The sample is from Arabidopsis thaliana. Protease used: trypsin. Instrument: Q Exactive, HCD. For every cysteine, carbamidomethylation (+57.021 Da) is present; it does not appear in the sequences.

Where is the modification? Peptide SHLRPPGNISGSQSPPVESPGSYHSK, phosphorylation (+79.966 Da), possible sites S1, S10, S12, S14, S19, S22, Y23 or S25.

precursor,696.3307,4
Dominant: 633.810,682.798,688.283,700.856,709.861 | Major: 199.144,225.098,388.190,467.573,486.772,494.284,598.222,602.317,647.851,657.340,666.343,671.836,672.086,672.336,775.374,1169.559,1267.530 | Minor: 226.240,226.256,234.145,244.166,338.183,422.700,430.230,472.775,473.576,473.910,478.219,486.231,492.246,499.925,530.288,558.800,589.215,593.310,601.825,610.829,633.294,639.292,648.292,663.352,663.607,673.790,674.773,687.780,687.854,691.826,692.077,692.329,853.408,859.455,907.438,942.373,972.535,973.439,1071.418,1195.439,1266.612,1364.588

site: S19 | peptide: SHLRPPGNISGSQSPPVES(ph)PGSYHSK. It is S19, and not S22, that fits y_7++ at 388.190 and y_7 at 775.374. Agreement with y_7++ at 388.190 and y_7 at 775.374 is found for S19 but not for Y23. The ions y_12++ at 682.798, b_14++ at 709.861 and y_11 at 1267.530 fit S19 and not S14.

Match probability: 99%
Fragment annotation: y_2 234.145 | y_7 775.374 | y_7++ 388.190 | y_8 942.373 | y_9 1071.418 | y_11 1267.530 | y_12 1364.588 | y_12++ 682.798 | y_24+++ 853.408 | b_2 225.098 | b_3 338.183 | b_4 494.284 | b_8 859.455 | b_8++ 430.230 | b_9 972.535 | b_9++ 486.772 | b_10++ 530.288 | b_11++ 558.800 | b_12++ 602.317 | b_13++ 666.343 | b_14++ 709.861 | b_14+++ 473.576 | y_8-H3PO4++ 422.700 | y_9-H3PO4 973.439 | y_11-H3PO4 1169.559 | y_12-H3PO4 1266.612 | y_12-H3PO4++ 633.810 | y_12-H2O++ 673.790 | b_12-H2O++ 593.310 | b_13-H2O++ 657.340 | b_14-H2O++ 700.856 | parent-H3PO4++++ 671.836 | parent-H2O++++ 691.826 | parent-NH3++++ 692.077 | b_14+++ M+1 473.910 | parent-H3PO4++++ M+1 672.086 | parent-H3PO4++++ M+2 672.336 | parent-NH3++++ M+1 692.329